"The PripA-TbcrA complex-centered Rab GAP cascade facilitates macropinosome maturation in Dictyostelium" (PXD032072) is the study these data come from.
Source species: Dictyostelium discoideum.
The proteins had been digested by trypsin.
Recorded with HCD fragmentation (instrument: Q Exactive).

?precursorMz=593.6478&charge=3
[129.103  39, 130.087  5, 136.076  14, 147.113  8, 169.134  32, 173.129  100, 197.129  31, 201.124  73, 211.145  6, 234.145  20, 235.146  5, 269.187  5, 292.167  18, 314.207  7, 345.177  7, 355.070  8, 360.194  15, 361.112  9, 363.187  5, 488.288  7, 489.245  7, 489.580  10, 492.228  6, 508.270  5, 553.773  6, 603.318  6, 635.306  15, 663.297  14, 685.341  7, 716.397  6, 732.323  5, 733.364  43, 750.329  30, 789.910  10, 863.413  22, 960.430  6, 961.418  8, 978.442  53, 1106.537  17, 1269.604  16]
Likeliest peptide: SLLPVYKDLSGNEESK
Assignment confidence: almost certain
Other candidates: nothing close
Chemical formula: C78H127N19O28 | Theoretical neutral mass: 1777.9098 Da | Backbone bonds with an ion: 12 of 15 | From protein: PH domain-containing protein DDB_G0275795 (DDB_G0275795, Q1ZXL0) | Protein positions: 39-54
Annotation:
  147.113 y1
  234.145 y2
  363.187 y3
  492.228 y4
  663.297 y6
  750.329 y7
  863.413 y8
  978.442 y9
  1106.537 y10
  553.773 y10^2
  1269.604 y11
  635.306 y11^2
  733.364 y13^2
  489.245 y13^3
  789.910 y14^2
  201.124 b2
  314.207 b3
  129.103 y1-H2O
  130.087 y1-NH3
  345.177 y3-H2O
  732.323 y7-H2O
  960.430 y9-H2O
  961.418 y9-NH3
  173.129 a2
  169.134 int. PV-CO
  197.129 int. PV
  211.145 int. LP
  292.167 int. YK
  360.194 int. PVY
  488.288 int. PVYK
  603.318 int. PVYKD
  716.397 int. PVYKDL
  136.076 immonium Y
  235.146 y2 13C
  489.580 y13^3 13C